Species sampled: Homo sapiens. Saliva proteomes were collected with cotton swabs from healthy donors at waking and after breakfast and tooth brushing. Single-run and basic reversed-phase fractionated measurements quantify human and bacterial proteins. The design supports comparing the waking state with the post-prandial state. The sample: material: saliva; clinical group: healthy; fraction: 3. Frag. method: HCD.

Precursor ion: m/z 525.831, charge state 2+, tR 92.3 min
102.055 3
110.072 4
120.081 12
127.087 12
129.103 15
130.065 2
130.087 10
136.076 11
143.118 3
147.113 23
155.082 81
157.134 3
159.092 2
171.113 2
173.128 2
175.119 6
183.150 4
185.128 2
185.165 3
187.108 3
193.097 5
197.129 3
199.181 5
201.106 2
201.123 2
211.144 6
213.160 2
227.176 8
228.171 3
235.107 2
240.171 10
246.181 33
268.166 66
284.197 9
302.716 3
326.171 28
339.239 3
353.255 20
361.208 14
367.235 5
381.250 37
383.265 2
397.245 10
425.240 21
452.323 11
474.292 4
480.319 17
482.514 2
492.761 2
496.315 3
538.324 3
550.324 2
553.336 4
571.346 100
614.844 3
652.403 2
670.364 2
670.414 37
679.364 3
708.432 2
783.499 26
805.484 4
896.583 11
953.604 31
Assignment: PGLLVPLDVK - 99%
Share of listed intensity explained: 87%
Cleavages seen: 9 of 9
From protein: Keratin, type II cytoskeletal 80 (KRT80, Q6KB66)
Residues: 62-71
Measured neutral mass: 1049.647 Da
Order not fixed by the main ion series: none
Peak identities: y1 at 147.11; y2 at 246.18; y3 at 361.21; y4 at 474.29; y5 at 571.35; y6 at 670.41; y7 at 783.50; y8 at 896.58; y9 at 953.60; b2 at 155.08; b3 at 268.17; b4 at 381.25; b5 at 480.32; b8 at 805.48; y1-H2O at 129.10; y1-NH3 at 130.09; y2-H2O at 228.17; y5-H2O at 553.34; y6-H2O at 652.40; a2 at 127.09; a3 at 240.17; a4 at 353.26; a5 at 452.32; int. GL-CO at 143.12; int. GL at 171.11; int. PL-CO at 183.15; int. LV-CO at 185.17; int. VP at 197.13; int. LL-CO at 199.18; int. PL at 211.14; int. LV at 213.16; int. LL at 227.18; int. GLL at 284.20; int. PLD at 326.17; int. GLLV at 383.27; int. VPLD at 425.24